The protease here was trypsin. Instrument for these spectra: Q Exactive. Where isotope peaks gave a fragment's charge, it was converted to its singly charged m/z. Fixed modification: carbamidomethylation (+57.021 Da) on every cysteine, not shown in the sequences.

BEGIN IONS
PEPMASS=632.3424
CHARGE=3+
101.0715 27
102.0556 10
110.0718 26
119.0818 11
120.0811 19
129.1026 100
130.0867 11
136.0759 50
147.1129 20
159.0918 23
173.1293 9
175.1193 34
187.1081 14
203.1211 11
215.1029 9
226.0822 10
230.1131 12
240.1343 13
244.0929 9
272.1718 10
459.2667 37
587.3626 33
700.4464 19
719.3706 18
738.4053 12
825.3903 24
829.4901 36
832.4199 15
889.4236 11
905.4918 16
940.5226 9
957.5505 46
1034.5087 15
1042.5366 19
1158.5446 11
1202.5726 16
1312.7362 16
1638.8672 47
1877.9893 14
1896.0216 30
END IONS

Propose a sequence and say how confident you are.
KQYYNQIQELKGNIR (firm)

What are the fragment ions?
- 101.0715: imm(Q)
- 102.0556: imm(E)
- 120.0811: b2-H2O^2
- 136.0759: imm(Y)
- 175.1193: y1
- 240.1343: b2-NH3
- 459.2667: y4
- 587.3626: y5
- 700.4464: y6
- 738.4053: y12^2
- 825.3903: b6
- 829.4901: y7
- 940.5226: y8-NH3
- 957.5505: y8
- 1312.7362: y11
- 1638.8672: y13

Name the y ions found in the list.
y1, y4, y5, y6, y7, y8, y11, y12 and y13.

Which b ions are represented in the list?
b6.

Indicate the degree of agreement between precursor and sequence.
With a calculated m/z of 632.3426, the error comes to -0.4 ppm.

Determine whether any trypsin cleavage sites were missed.
Uncut after K1 and K11; total 2.